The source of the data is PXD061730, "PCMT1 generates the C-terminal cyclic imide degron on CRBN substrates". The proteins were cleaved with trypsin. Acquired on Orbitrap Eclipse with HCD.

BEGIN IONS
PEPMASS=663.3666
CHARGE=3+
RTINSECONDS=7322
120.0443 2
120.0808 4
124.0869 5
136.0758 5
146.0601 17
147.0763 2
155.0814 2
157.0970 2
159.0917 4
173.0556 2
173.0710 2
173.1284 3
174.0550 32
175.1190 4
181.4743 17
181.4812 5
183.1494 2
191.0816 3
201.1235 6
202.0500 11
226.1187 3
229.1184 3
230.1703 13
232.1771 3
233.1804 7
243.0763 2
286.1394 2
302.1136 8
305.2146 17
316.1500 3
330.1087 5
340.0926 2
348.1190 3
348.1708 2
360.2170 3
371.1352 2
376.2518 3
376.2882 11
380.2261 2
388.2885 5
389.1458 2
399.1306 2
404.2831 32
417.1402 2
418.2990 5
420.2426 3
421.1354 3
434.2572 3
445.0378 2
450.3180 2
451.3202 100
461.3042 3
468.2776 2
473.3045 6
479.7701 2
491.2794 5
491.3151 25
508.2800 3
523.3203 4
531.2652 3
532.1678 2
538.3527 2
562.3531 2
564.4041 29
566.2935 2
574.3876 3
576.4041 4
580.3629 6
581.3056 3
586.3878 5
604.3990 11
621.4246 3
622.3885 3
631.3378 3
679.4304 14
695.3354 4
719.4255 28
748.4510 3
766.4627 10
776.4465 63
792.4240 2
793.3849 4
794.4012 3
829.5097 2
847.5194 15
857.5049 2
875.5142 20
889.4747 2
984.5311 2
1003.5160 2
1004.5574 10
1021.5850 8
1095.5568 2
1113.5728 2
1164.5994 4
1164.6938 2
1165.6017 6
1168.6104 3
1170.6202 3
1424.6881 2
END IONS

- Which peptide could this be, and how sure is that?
  [+304.2071]-VSIDGVEW[+31.9898]SDIK[+304.2071], probability 0.90

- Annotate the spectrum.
  451.3202 y1 +K[+304.2071], 564.4041 y2 +I, 679.4304 y3 +D, 766.4627 y4 +S, 984.5311 y5 +W[+31.9898], 1113.5728 y6 +E, 404.2831 b1 +[+304.2071]-V, 491.3151 b2 +S, 604.3990 b3 +I, 719.4255 b4 +D, 776.4465 b5 +G, 875.5142 b6 +V, 1004.5574 b7 +E, 1424.6881 b10 +W[+31.9898]SD, 748.4510 y4-H2O, 1095.5568 y6-H2O, 473.3045 b2-H2O, 586.3878 b3-H2O, 857.5049 b6-H2O, 376.2882 a1, 576.4041 a3, 847.5194 a6, 157.0970 GV internal, 173.0556 DG internal, 173.1284 SI-CO internal, 201.1235 SI internal, 229.1184 ID internal, 286.1394 IDG internal, 316.1500 SID internal, 330.1087 EW[+31.9898]-H2O internal, 348.1190 EW[+31.9898] internal, 421.1354 W[+31.9898]SD internal, 159.0917 W immonium, 305.2146 whole tag

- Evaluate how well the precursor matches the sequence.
  Expected m/z 663.3659; deviation +1.0 ppm.